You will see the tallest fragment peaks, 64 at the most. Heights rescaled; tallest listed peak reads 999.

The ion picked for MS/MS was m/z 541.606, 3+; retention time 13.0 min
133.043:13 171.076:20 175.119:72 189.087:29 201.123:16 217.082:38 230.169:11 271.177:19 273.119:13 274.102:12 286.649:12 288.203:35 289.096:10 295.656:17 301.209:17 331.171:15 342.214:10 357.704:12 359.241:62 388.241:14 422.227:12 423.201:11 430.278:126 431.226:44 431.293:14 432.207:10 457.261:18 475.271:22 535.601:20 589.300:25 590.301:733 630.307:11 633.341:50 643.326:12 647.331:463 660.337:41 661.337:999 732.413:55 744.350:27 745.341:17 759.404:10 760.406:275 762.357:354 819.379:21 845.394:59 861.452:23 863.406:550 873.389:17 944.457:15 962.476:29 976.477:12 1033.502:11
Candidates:
  (+229.16)-ASSDAVTDGC(+57.02)AALR	0.99
Bonds covered: 13 of 13; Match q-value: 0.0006; Protein's organism: Chlamydomonas reinhardtii; Observed mass: 1621.796 Da; Stretches of unproven order: none
Peak assignments:
133.043: C(cam) immonium
175.119: y1
189.087: internal-TD-CO
201.123: internal-VT
217.082: internal-TD
230.169: cleaved tag
271.177: y2-NH3
274.102: internal-SDA
288.203: y2
289.096: internal-GC(+57.02)A
295.656: y5++
301.209: b1
342.214: y3-NH3
359.241: y3
388.241: b2
423.201: y8-H2O++
430.278: y4
432.207: y8++
457.261: b3-H2O
475.271: b3
535.601: p-H2O+++
590.301: b4
630.307: y6-NH3
633.341: a5
643.326: b5-H2O
647.331: y6
661.337: b5
732.413: a6
744.350: y7-H2O
760.406: b6
762.357: y7
845.394: y8-H2O
861.452: b7
863.406: y8
944.457: y9-H2O
962.476: y9
976.477: b8
1033.502: b9

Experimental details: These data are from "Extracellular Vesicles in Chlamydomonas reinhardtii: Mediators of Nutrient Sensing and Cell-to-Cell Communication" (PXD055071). Organism of origin: Chlamydomonas reinhardtii. The sample: material: extracellular vesicles from culture medium. enzyme=trypsin. Precursors were fragmented using HCD; instrument: Orbitrap Fusion.